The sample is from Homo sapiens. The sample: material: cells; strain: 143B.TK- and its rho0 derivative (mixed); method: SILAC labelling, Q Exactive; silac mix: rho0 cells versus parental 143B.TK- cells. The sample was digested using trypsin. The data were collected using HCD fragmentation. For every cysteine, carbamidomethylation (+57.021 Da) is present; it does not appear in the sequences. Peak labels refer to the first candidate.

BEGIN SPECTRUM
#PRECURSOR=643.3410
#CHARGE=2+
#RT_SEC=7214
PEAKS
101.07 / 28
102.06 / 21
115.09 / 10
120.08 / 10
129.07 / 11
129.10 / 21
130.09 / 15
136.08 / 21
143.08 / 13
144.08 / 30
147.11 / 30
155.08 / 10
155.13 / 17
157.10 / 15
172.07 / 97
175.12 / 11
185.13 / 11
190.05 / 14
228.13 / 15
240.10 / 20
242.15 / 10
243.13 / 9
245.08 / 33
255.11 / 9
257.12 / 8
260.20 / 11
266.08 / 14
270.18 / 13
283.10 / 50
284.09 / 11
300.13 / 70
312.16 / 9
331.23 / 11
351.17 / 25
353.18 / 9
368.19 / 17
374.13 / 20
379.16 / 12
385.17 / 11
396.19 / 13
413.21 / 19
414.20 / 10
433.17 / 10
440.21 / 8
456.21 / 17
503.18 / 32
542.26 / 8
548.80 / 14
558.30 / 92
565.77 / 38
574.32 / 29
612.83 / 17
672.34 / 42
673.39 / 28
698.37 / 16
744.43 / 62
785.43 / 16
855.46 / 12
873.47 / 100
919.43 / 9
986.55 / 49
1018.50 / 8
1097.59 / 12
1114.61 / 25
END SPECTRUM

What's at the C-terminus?
K = lysine.

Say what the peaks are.
147.11 is y1, 260.20 is y2, 331.23 is y3, 574.32 is y5, 673.39 is y6, 744.43 is y7, 873.47 is y8, 986.55 is y9, 1114.61 is y10, 172.07 is b1, 300.13 is b2, 413.21 is b3, 542.26 is b4, 129.10 is y1-18, 130.09 is y1-17, 855.46 is y8-18, 1097.59 is y10-17, 548.80 is y10-18(2+), 283.10 is b2-17, 396.19 is b3-17, 144.08 is a1, 185.13 is int AI, 242.15 is int QL, 243.13 is int LE, 414.20 is int EAVN, 101.07 is immonium Q, 102.06 is immonium E

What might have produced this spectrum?
(carb)-QQLEAVNEAIK, probability 99%

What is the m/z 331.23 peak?
The signal at m/z 331.23 is annotated y3: the last 3 residues (AIK), charge 1+.

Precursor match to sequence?
The m/z should be 643.3410 in theory, so the error is +0.1 ppm.

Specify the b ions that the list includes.
b1, b2, b3 and b4.